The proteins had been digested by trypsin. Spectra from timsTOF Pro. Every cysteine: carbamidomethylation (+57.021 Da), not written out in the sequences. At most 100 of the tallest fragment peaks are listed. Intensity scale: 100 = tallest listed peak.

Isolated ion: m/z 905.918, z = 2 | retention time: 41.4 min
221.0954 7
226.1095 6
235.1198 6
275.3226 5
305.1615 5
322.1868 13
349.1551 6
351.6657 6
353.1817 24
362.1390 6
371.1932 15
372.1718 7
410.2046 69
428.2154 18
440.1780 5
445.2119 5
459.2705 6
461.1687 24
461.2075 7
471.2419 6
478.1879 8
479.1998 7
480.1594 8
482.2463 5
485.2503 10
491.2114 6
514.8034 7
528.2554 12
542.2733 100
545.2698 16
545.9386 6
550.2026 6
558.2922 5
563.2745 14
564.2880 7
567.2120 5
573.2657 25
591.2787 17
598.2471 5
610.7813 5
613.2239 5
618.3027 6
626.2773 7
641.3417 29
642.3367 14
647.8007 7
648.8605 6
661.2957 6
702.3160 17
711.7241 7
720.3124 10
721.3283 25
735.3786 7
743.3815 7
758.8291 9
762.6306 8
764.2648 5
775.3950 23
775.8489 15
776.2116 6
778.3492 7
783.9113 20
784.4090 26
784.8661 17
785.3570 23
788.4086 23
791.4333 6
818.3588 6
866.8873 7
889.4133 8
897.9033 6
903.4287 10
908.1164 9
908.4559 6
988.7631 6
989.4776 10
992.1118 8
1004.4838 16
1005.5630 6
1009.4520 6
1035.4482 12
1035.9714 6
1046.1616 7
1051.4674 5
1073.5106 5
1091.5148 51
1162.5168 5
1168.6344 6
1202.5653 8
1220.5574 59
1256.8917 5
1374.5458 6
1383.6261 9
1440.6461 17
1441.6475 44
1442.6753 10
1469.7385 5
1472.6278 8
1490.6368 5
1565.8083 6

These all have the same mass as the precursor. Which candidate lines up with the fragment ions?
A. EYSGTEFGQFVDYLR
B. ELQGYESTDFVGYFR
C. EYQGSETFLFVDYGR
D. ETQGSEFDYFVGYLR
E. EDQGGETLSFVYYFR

Candidate B: ELQGYESTDFVGYFR. Matched b and y ions stand at 0 for A, 16 for B, 1 for C, 0 for D and 2 for E.

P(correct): 99%
Explained peaks:
ion	m/z
y2	322.1868
y3	485.2503
y4	542.2733
y5	641.3417
y6	788.4086
y7	903.4287
y8	1004.4838
y9	1091.5148
y10	1220.5574
y10²⁺	610.7813
y11	1383.6261
y12	1440.6461
b3	371.1932
b4	428.2154
b5	591.2787
b6	720.3124
y2-NH3	305.1615
y9-H2O	1073.5106
y13-H2O²⁺	775.8489
b3-H2O	353.1817
b4-H2O	410.2046
b5-H2O	573.2657
b6-H2O	702.3160
b13-NH3	1472.6278